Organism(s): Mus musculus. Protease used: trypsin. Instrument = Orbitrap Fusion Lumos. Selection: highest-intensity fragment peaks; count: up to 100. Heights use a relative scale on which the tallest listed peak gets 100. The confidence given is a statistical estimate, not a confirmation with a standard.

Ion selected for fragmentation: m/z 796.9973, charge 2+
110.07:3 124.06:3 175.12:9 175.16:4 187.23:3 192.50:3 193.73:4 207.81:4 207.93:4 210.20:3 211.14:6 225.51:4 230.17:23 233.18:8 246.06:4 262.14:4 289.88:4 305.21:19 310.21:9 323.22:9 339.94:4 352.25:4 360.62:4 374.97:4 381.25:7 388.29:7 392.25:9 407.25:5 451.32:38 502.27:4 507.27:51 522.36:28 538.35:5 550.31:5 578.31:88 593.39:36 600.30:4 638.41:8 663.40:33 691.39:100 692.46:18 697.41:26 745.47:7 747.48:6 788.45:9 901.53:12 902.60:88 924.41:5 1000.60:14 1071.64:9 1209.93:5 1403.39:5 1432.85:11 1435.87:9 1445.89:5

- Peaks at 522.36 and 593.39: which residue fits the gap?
  It works out to 71.03, which fits alanine (A) (residue mass 71.04).

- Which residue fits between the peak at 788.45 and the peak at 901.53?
  Observed 113.08, residue mass 113.08, matched to leucine or isoleucine (L/I).

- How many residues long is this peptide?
  Number of residues: 10.

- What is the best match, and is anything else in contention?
  [+304.2071]-SDAIPIVAAK[+304.2071] [very strong, 99%]

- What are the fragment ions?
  {"211.14": "int(IP)", "305.21": "cleaved tag", "310.21": "int(PIV)", "381.25": "int(PIVA)", "392.25": "b1", "451.32": "y1", "507.27": "b2", "522.36": "y2", "550.31": "a3", "578.31": "b3", "593.39": "y3", "663.40": "a4", "691.39": "b4", "692.46": "y4", "788.45": "b5", "901.53": "b6", "902.60": "y6", "1000.60": "b7", "1071.64": "b8"}

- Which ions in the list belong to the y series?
  y1, y2, y3, y4 and y6.

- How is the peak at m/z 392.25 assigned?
  The signal at m/z 392.25 is annotated b1: the first residue (S), charge 1+.

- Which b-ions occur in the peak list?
  b1, b2, b3, b4, b5, b6, b7 and b8.

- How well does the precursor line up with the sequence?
  The mass error is +0.4 ppm, as the calculated m/z is 796.9970.